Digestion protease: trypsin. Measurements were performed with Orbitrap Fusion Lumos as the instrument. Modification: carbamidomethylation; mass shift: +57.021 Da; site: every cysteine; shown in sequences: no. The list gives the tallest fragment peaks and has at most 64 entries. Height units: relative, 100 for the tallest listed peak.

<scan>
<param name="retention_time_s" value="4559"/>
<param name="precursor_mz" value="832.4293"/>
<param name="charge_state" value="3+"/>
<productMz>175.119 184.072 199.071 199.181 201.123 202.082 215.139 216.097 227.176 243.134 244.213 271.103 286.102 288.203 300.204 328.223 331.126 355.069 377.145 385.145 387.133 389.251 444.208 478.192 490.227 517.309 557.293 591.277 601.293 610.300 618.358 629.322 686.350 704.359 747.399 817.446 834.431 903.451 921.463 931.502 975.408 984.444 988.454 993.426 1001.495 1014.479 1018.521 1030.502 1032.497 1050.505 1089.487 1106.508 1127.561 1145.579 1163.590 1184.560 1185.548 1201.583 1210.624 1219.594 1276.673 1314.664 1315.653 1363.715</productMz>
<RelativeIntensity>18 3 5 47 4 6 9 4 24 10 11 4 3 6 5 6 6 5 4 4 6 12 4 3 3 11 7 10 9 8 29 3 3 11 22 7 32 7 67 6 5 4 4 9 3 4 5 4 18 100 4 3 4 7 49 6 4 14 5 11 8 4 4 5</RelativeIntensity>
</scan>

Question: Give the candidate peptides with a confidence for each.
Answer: IITNDFLNSNSLIESSETQTLR [99%]

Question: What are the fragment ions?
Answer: y1 175.119 | int NS-H2O 184.072 | a2 199.181 | int SL 201.123 | int NS 202.082 | int IT 215.139 | int TN 216.097 | b2 227.176 | int IE 243.134 | y2 288.203 | b3 328.223 | int TND 331.126 | int NDF 377.145 | y3 389.251 | int ITND 444.208 | int TNDF 478.192 | int NDFL 490.227 | y4 517.309 | b5 557.293 | y5 618.358 | b6-H2O 686.350 | b6 704.359 | y6 747.399 | b7 817.446 | y7 834.431 | y8-H2O 903.451 | y8 921.463 | b9-NH3 1001.495 | b9 1018.521 | y9-H2O 1032.497 | y9 1050.505 | y10-H2O 1145.579 | y10 1163.590 | b11-H2O 1201.583 | b11 1219.594 | y11 1276.673 | b12-H2O 1314.664 | b12-NH3 1315.653 | y12 1363.715

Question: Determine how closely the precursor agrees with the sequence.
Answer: Compared with the calculated m/z (832.4256), the error amounts to +4.4 ppm.

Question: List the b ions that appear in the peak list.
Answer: b2, b3, b5, b6, b7, b9 and b11.

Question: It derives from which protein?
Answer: 4-alpha-glucanotransferase (EHI_084680, C4M1J9), residues 696 to 717.

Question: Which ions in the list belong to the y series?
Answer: y1, y2, y3, y4, y5, y6, y7, y8, y9, y10, y11 and y12.